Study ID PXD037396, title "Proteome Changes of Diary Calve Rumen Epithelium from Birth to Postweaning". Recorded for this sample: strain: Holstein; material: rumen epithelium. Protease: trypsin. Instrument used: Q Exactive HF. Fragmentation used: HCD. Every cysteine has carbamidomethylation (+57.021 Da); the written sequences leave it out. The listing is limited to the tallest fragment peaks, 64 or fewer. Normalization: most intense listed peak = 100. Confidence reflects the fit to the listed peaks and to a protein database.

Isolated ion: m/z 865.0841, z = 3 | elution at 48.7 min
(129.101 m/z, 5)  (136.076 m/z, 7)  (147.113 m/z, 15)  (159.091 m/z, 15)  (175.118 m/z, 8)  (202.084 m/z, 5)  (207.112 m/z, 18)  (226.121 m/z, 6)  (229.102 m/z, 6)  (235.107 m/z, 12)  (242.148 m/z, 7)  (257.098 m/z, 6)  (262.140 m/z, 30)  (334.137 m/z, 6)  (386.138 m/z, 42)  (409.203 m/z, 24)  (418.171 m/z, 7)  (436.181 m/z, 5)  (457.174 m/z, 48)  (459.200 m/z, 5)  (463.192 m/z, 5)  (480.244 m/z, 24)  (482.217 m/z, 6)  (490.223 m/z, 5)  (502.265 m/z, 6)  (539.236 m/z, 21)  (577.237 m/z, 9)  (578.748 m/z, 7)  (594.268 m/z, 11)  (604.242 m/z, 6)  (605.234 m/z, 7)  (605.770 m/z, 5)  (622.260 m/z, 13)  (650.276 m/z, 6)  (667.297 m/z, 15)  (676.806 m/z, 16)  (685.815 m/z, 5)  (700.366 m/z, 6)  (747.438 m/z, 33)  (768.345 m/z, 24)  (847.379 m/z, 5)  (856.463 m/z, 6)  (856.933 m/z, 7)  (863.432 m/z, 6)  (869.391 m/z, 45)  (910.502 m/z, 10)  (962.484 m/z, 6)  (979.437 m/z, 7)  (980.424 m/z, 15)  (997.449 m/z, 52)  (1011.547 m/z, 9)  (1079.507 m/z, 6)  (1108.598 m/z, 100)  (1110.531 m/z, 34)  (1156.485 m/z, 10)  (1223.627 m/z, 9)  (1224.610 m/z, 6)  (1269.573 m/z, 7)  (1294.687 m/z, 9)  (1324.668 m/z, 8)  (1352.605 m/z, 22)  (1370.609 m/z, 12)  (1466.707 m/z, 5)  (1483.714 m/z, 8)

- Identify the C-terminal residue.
  R, arginine.

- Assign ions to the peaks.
    997.449 y8
  869.391 y7
  1110.531 y9
  768.345 y6
  1352.605 b14-18
  539.236 y4
  676.806 b14-18^2
  980.424 y8-17
  667.297 y5
  1370.609 b14
  1156.485 b12
  1223.627 y10
  1483.714 b15
  1324.668 y11
  175.118 y1
  979.437 y8-18
  1269.573 b13
  242.148 internal-AGI
  578.748 b12^2
  650.276 y5-17
  482.217 y3
  490.223 y8-18^2
  685.815 b14^2
  459.200 b6

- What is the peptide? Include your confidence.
  - AAMGAGISHMNDLTIIQTTQGFCR (prob. 99%)

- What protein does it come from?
  PGM2 protein (PGM2, A6QQ11), residues 79 to 102.

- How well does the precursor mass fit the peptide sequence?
  The calculated m/z comes out at 865.0822, for an error of +2.2 ppm.

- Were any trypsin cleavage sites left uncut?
  None were missed.